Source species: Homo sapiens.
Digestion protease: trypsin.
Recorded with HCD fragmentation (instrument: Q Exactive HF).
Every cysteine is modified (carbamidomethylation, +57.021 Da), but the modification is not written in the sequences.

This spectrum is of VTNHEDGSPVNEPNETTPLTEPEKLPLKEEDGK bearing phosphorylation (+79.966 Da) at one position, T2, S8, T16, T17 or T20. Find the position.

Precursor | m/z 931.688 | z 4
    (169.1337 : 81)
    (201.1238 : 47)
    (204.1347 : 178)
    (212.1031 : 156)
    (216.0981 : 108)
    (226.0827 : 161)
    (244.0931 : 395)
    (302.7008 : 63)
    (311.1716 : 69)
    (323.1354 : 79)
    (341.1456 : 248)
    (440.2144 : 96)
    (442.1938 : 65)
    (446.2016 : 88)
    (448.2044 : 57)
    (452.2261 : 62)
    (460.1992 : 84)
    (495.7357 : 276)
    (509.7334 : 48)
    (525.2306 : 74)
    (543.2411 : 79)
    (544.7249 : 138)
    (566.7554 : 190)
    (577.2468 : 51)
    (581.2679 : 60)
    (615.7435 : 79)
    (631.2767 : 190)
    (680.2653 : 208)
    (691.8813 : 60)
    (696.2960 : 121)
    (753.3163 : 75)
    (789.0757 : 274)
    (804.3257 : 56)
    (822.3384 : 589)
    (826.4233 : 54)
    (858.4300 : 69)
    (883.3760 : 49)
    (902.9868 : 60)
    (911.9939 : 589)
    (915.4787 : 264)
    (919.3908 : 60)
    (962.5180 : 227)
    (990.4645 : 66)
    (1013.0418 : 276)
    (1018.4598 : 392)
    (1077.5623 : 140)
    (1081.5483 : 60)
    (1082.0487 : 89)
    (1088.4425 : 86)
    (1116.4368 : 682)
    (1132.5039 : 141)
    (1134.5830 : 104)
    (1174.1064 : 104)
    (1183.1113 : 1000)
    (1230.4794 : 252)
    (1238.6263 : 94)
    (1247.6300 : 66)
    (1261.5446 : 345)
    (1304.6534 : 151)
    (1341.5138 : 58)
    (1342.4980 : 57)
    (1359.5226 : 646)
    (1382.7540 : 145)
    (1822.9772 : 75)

The observation of b_4 at 452.2261, b_6 at 696.2960 and b_7 at 753.3163 is consistent with S8 and inconsistent with T2. The ions b_10 at 1116.4368, y_21^2 at 1183.1113 and b_12 at 1359.5226 fit S8 and not T16. Checked against b_10 at 1116.4368, y_21^2 at 1183.1113 and b_12 at 1359.5226: S8 fits, no fit for T17. S8 carries the modification: VTNHEDGS(+79.97)PVNEPNETTPLTEPEKLPLKEEDGK.

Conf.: very high, 99%
Annotated peaks:
- 201.12: b_2
- 204.13: y_2
- 212.10: PN internal
- 216.10: TN internal
- 226.08: NE-H2O internal
- 244.09: NE internal
- 311.17: PVN internal
- 323.14: NEP-H2O internal
- 341.15: NEP internal
- 440.21: PVNE internal
- 442.19: PNET internal
- 448.20: y_4
- 452.23: b_4
- 460.20: b_9-H3PO4^2
- 509.73: b_10-H3PO4^2
- 543.24: PNETT internal
- 566.76: b_11-H3PO4^2
- 577.25: y_5
- 581.27: b_5
- 615.74: b_11^2
- 631.28: b_12-H3PO4^2
- 680.27: b_12^2
- 691.88: y_12^2
- 696.30: b_6
- 753.32: b_7
- 789.08: y_21^3
- 822.34: b_8-H3PO4
- 902.99: y_16-H2O^2
- 911.99: y_16^2
- 915.48: y_8
- 919.39: b_9-H3PO4
- 962.52: y_17^2
- 1013.04: y_18^2
- 1018.46: b_10-H3PO4
- 1077.56: y_19^2
- 1088.44: a_10
- 1116.44: b_10
- 1132.50: b_11-H3PO4
- 1134.58: y_20^2
- 1174.11: y_21-H2O^2
- 1183.11: y_21^2
- 1230.48: b_11
- 1238.63: y_22-H2O^2
- 1247.63: y_22^2
- 1261.54: b_12-H3PO4
- 1304.65: y_23^2
- 1341.51: b_12-H2O
- 1342.50: b_12-NH3
- 1359.52: b_12
- 1382.75: y_12
- 1822.98: y_16